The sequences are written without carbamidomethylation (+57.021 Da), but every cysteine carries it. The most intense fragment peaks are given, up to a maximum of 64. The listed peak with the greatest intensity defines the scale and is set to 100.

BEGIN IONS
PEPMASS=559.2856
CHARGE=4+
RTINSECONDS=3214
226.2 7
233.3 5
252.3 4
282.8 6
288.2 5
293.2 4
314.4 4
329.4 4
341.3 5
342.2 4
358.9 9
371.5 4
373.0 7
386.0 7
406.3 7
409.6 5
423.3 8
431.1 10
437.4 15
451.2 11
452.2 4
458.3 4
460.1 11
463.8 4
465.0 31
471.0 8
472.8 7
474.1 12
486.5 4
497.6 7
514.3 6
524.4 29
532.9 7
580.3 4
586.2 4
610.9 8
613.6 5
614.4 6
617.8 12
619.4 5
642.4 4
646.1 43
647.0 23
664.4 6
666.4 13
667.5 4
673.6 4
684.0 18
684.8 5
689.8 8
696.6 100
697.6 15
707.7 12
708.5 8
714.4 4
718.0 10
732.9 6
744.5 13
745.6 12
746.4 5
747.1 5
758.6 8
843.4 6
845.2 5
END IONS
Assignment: APQTCWVTGWGYLKEKGPR
Estimated confidence: confident, 99%
Modified residues: only the fixed ones
Mass error: +1.4 ppm
Intensity explained: 38%
Bond coverage: 6 of 18
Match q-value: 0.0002
Precursor neutral mass: 2233.113 Da
Fragment ions: 431.1 y11^3; 465.0 y12^3; 524.4 y9^2; 617.8 y10^2; 646.1 y11^2; 696.6 y12^2; 714.4 y6; 744.5 b6; 843.4 b7

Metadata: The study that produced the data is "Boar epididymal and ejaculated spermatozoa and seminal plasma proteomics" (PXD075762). The specimen is from Sus scrofa domesticus. Recorded for this sample: strain: Pietrain; material: epididymal spermatozoa; health: mature fertile; fraction: gel band 15; extract: SDS extraction, SDS-PAGE in-gel tryptic digest. Proteins were digested with trypsin. MS instrument: LTQ Orbitrap Velos | fragmentation: CID. Fragment masses are of low resolution, good to about 0.5 m/z.